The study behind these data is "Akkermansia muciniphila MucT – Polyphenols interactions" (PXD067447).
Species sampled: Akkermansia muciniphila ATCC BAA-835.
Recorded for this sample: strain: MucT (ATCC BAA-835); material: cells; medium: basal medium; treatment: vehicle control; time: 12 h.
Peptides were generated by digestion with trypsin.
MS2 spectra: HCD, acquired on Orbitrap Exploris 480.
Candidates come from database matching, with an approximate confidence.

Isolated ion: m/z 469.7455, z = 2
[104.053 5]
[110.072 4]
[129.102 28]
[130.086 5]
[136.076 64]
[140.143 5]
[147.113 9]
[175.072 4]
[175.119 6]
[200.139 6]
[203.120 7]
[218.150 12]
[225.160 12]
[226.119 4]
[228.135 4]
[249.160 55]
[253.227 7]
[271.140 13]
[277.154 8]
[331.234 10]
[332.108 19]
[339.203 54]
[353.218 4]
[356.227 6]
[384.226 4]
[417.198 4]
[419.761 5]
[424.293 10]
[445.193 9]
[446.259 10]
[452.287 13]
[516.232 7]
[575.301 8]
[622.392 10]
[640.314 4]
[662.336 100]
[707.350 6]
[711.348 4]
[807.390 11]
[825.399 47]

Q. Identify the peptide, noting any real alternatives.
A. {"LYSEDLAK": "very strong"}

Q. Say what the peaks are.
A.
m/z 129.102: y(1)-H2O+
m/z 130.086: y(1)-NH3+
m/z 136.076: immonium Y
m/z 147.113: y(1)+
m/z 200.139: y(2)-H2O+
m/z 218.150: y(2)+
m/z 249.160: a(2)+
m/z 277.154: b(2)+
m/z 331.234: y(3)+
m/z 332.108: internal-SED
m/z 445.193: internal-SEDL
m/z 446.259: y(4)+
m/z 575.301: y(5)+
m/z 662.336: y(6)+
m/z 807.390: y(7)-H2O+
m/z 825.399: y(7)+